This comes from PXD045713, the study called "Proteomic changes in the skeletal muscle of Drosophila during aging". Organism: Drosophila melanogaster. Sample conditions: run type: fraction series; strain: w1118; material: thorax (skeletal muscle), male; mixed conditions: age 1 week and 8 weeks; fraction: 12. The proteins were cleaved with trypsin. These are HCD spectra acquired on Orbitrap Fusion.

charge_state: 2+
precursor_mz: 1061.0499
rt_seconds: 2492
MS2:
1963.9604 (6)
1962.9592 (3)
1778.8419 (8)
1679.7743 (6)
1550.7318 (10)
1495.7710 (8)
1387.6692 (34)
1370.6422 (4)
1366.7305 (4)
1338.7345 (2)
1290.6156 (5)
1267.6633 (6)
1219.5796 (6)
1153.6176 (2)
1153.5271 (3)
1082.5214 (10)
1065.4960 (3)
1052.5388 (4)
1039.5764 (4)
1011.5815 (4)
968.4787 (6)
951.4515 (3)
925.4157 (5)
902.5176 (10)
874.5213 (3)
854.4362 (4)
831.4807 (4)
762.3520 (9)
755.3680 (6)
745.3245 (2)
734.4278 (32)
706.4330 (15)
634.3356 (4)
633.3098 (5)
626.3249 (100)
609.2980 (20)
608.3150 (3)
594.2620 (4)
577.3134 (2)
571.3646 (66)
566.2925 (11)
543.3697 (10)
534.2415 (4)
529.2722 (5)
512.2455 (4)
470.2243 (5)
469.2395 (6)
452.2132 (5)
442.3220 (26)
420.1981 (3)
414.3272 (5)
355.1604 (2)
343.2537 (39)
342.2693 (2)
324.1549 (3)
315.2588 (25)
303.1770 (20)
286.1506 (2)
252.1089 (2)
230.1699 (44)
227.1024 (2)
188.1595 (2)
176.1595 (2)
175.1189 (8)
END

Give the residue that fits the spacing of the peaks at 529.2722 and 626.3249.
Gap: 97.0527 | Match: proline (P) | Residue mass: 97.0528

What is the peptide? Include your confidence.
[TMT6plex]-IVEYPAHNNVEPPEQR (prob. 99%)

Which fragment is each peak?
y1 175.1189, y2 303.1770, y4 529.2722, y5 626.3249, y6 755.3680, y7 854.4362, y8 968.4787, y9 1082.5214, y10 1219.5796, y11 1290.6156, y12 1387.6692, y13 1550.7318, y14 1679.7743, y15 1778.8419, b1 343.2537, b2 442.3220, b3 571.3646, b4 734.4278, b5 831.4807, b6 902.5176, b7 1039.5764, b8 1153.6176, b8^2+ 577.3134, b9 1267.6633, b9^2+ 634.3356, b10 1366.7305, b11 1495.7710, y2-NH3 286.1506, y4-NH3 512.2455, y5-H2O 608.3150, y5-NH3 609.2980, y8-NH3 951.4515, y9-NH3 1065.4960, y12-NH3 1370.6422, a1 315.2588, a2 414.3272, a3 543.3697, a4 706.4330, a6 874.5213, a7 1011.5815, a10 1338.7345, p-NH3^2+ 1052.5388, internal EP 227.1024, internal HN 252.1089, internal EPP 324.1549, internal PEQ 355.1604, internal PAHN 420.1981, internal PPEQ 452.2132, internal PAHNN 534.2415, internal PAHNNV 633.3098, whole tag 230.1699

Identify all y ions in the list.
y1, y2, y4, y5, y6, y7, y8, y9, y10, y11, y12, y13, y14 and y15.

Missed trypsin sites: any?
None.